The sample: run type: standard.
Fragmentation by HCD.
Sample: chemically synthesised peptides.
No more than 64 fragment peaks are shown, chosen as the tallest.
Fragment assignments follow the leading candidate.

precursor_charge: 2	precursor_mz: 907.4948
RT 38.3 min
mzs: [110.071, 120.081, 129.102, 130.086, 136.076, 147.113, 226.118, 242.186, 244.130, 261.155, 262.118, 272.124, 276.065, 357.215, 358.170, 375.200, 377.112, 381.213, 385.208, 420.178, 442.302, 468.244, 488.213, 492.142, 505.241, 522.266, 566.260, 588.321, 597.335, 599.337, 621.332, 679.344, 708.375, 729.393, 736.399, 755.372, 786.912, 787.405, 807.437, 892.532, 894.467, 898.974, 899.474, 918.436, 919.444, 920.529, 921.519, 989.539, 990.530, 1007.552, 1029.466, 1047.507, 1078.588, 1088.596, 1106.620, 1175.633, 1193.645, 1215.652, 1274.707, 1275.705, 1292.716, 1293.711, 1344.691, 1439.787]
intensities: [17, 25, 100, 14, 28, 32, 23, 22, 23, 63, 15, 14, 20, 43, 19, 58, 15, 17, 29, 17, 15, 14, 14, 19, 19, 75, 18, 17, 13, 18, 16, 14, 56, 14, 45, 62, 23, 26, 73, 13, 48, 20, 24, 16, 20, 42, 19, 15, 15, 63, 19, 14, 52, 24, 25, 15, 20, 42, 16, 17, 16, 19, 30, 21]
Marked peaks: imm. H = 110.071, imm. F = 120.081, y1-H2O = 129.102, y1-NH3 = 130.086, y1 = 147.113, b2 = 242.186, y2-NH3 = 244.130, y2 = 261.155, int FN = 262.118, b3 = 357.215, y3-NH3 = 358.170, y3 = 375.200, y4-NH3 = 505.241, y4 = 522.266, b11-H2O(2+) = 588.321, b11(2+) = 597.335, b5 = 599.337, y5 = 621.332, y6 = 708.375, y13(2+) = 729.393, b6 = 736.399, y14(2+) = 786.912, b7 = 807.437, y8 = 894.467, prec-NH3(2+) = 898.974, prec-NH3(2+) isotope = 899.474, b8 = 920.529, b9-H2O = 989.539, b9-NH3 = 990.530, b9 = 1007.552, y10 = 1078.588, b10-H2O = 1088.596, b10 = 1106.620, b11-H2O = 1175.633, b11 = 1193.645, y11 = 1215.652, b12-H2O = 1274.707, b12-NH3 = 1275.705, b12 = 1292.716, b12 isotope = 1293.711, y12 = 1344.691, b13 = 1439.787
Leading candidate: LKDIEHALSVSVFNNK (prob. 99%)
Mods: none; Molecular formula: C81H132N22O25; Observed mass: 1812.975 Da; Order not shown by the fragments: L1-K2